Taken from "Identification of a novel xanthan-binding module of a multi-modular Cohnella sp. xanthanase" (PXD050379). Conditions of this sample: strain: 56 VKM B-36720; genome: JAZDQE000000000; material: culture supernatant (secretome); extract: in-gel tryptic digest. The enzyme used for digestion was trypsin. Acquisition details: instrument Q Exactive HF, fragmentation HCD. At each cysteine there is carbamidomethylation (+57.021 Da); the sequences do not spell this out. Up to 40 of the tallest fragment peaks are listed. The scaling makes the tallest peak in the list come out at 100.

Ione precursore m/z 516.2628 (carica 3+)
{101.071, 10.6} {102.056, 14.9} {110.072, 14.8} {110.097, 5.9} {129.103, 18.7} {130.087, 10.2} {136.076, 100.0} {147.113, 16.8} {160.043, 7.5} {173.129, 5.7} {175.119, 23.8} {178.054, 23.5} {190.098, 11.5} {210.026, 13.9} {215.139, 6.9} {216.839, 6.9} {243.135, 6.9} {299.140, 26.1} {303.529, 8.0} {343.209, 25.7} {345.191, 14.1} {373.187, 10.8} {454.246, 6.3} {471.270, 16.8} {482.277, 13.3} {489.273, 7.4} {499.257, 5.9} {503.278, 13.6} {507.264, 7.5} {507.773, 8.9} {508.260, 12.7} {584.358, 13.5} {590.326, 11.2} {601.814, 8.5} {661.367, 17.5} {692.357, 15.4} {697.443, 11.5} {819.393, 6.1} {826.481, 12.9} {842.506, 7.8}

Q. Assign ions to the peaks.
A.
ion	m/z
y1 +R	175.119
y3 +PA	343.209
y4 +Q	471.270
y5 +I	584.358
y6 +L	697.443
y7 +E	826.481
y8++ +H	482.277
y11++ +YEQ	692.357
y4-NH3	454.246
y10-H2O++	601.814
a2	299.140
internal EL-CO	215.139
internal EL	243.135
immonium Q	101.071
immonium E	102.056
immonium H	110.072
immonium Y	136.076

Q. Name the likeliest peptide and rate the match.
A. YYEQHELIQPAR
Chance of being right: 99%